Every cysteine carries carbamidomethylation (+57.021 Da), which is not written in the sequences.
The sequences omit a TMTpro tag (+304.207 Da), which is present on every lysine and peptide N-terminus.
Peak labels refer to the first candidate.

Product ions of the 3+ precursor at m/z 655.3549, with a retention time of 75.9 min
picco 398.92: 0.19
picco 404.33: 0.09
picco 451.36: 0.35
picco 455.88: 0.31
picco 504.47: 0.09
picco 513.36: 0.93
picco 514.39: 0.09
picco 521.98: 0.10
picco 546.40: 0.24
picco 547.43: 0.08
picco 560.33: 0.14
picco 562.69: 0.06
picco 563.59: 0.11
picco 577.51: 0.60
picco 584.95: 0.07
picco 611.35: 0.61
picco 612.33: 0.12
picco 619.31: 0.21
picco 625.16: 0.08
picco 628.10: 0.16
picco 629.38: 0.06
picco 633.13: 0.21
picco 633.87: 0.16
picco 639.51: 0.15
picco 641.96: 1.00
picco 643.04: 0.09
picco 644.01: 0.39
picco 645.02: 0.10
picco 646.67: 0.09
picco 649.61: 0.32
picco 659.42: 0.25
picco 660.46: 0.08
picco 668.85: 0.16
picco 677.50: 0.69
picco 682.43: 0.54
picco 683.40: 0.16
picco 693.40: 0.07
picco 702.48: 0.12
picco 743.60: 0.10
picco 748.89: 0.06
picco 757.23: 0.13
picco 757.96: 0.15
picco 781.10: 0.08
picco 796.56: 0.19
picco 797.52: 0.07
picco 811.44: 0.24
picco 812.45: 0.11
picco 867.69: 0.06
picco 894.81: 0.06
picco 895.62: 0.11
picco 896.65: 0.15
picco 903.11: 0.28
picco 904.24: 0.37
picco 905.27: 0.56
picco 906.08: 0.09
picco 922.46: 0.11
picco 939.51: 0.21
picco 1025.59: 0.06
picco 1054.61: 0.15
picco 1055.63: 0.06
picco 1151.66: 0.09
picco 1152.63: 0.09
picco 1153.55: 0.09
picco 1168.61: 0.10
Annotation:
b5++ 398.92
b1 404.33
y1 451.36
b6++ 455.88
b7-H2O++ 504.47
b7++ 513.36
b3 546.40
b3 iso1 547.43
b8++ 577.51
y7++ 584.95
y2 611.35
y2 iso1 612.33
b9++ 641.96
precursor-H2O+++ 649.61
b4 659.42
b4 iso1 660.46
b10++ 677.50
y3 682.43
y3 iso1 683.40
y11++ 781.10
b5 796.56
b5 iso1 797.52
y4 811.44
y4 iso1 812.45
y5-NH3 922.46
y5 939.51
b7 1025.59
y6 1054.61
y6 iso1 1055.63
y7 1168.61
Leading candidate: VAALHNDQEACK [99%]
Modifications: only the fixed ones
Chemical formula: C71[13C]14H140N20[15N]4O26S
Mass error: -0.7 ppm
Intensity explained: 62%
Source protein: Centromere protein F (CENPF, P49454)
Residues: 2454-2465
Organism: Homo sapiens
Observed mass: 1963.043 Da
Residues the ladder does not order: none

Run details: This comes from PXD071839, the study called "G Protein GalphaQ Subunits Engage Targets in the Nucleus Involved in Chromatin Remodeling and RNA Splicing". Organism of origin: Homo sapiens. Proximity labeling screen to identify signaling partners of the G protein alpha subunit Galphaq in HEK293A cells using TurboID fused to wild-type or constitutively active (Q209L) Galphaq, with a plasma membrane-targeted TurboID-CaaX as a non-specific control, each in triplicate. Biotinylated proteins were captured by streptavidin and quantified by TMT10plex multiplexed LC-MS/MS. Recorded for this sample: strain: HEK293A; material: cells; extract: streptavidin pulldown of biotinylated proteins; multiplexed conditions: Galphaq(Q209L)-TurboID, Galphaq(wild type)-TurboID, TurboID-CaaX control. Peptides were produced with trypsin as the protease. Fragmentation: CID; instrument: Orbitrap Fusion. Low-resolution MS/MS; allow 0.5 m/z on fragment masses.